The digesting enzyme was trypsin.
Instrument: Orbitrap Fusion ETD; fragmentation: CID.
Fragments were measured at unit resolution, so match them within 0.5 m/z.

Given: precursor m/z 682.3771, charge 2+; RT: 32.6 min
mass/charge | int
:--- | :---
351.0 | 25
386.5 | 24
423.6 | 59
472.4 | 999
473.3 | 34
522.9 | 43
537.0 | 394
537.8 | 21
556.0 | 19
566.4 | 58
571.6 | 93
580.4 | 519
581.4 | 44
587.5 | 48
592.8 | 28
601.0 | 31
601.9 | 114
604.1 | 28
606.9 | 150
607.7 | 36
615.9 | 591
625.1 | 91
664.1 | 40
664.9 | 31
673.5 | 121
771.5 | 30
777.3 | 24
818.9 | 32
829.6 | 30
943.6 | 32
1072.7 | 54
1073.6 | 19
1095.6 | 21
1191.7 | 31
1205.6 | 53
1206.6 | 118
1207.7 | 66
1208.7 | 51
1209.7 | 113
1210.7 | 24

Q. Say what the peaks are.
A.
* 472.4 = b5^2
* 537.0 = b6^2
* 571.6 = b7-18^2
* 580.4 = b7^2
* 587.5 = b1
* 606.9 = b8-18^2
* 615.9 = b8^2
* 673.5 = precursor-18^2
* 771.5 = b3
* 777.3 = y8
* 943.6 = b5
* 1072.7 = b6
* 1073.6 = b6 iso1

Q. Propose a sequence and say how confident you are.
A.
1. (tmt)-K(tmt)LAGDESAD: 99%

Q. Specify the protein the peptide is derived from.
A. Platelet basic protein (PPBP, P02775), residues 120 to 128.

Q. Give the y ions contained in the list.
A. y8.

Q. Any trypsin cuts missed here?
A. The enzyme failed to cut after K1, giving a count of 1.